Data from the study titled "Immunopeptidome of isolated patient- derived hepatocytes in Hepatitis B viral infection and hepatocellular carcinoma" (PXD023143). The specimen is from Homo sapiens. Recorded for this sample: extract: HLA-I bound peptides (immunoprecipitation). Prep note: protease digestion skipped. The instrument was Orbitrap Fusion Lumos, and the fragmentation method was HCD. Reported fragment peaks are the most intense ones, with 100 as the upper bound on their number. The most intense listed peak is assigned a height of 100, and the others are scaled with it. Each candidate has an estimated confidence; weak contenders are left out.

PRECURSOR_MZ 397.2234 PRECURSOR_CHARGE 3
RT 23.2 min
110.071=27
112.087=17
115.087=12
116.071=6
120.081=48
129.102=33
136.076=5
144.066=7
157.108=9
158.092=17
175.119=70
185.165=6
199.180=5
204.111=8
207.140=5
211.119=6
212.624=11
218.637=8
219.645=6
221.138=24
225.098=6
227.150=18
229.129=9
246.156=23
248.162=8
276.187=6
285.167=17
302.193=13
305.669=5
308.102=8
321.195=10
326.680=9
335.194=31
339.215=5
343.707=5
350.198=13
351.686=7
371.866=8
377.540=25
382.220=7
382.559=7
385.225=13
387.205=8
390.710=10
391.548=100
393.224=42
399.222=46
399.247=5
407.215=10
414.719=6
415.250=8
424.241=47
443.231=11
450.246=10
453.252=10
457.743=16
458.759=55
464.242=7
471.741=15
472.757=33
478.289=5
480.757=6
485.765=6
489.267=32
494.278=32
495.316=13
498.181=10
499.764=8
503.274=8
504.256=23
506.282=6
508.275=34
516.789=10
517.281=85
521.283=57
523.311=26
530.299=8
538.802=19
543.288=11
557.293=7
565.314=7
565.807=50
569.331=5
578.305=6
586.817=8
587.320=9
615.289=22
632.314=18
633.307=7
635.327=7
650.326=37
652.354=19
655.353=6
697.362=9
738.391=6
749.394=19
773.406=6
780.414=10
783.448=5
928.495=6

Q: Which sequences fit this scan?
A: RQRVEQFAR 99%

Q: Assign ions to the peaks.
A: p-NH3^3+ = 391.548; y8^2+ = 517.281; y1 = 175.119; y4 = 521.283; imm. F = 120.081; b3-NH3 = 424.241; b6^2+ = 399.222; y3 = 393.224; y5 = 650.326; b8^2+ = 508.275; b7^2+ = 472.757; b5^2+ = 335.194; b4-NH3 = 523.311; b3^2+ = 221.138; y4-NH3 = 504.256; y2 = 246.156; y6 = 749.394; b5-NH3 = 652.354; y5-H2O = 632.314; y1-NH3 = 158.092; b2 = 285.167; imm. R-NH3 = 112.087; b3-NH3^2+ = 212.624; b6-NH3 = 780.414; y7^2+ = 453.252; b6-NH3^2+ = 390.710; b5-NH3^2+ = 326.680; y2-NH3 = 229.129; y1-H2O = 157.108; y4-H2O = 503.274; b8-NH3^2+ = 499.764; b7-NH3^2+ = 464.242